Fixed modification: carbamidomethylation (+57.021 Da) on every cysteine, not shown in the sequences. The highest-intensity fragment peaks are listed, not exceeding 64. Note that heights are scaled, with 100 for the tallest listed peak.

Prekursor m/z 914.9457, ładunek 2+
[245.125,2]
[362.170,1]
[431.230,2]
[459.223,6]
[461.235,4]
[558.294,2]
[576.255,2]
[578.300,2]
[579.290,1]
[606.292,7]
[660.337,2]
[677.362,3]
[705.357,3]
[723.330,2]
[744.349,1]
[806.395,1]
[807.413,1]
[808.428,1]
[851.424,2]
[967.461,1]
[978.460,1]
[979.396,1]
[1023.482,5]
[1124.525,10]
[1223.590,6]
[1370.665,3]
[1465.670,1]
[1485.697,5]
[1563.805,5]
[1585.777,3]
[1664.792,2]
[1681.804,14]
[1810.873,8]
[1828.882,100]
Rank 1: FPVDFVTGDKFDENAK (99%)
Modifications: none | Calculated mass: 1827.8679 Da | Precursor error: +4.9 ppm | Cleavages seen: 11 of 15 | From protein: Phosphoglycerate kinase 2 (Pgk2, P09041) | Precursor neutral mass: 1827.877 Da | Termini: one end was not made by the enzyme | Order not fixed by the main ion series: G8-D9, E13-K16
Annotation: 461.235 y4 | 576.255 y5 | 723.330 y6 | 851.424 y7 | 1023.482 y9 | 1124.525 y10 | 1223.590 y11 | 1370.665 y12 | 1485.697 y13 | 1681.804 y15 | 245.125 b2 | 459.223 b4 | 606.292 b5 | 705.357 b6 | 806.395 b7 | 978.460 b9 | 1664.792 b15-H2O | 431.230 a4 | 578.300 a5 | 677.362 a6 | 1828.882 precursor | 362.170 int VDF | 558.294 int PVDFV

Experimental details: The sample under study is from Mus musculus. Recorded for this sample: material: sperm from caudal epididymis; time: 8 weeks old; multiplexed genotypes: Tmem232 knockout and wild type. The digest was prepared with trypsin. The peptides were measured on timsTOF Pro. Fragment peaks have been charge-reduced to 1+ wherever their charge could be determined.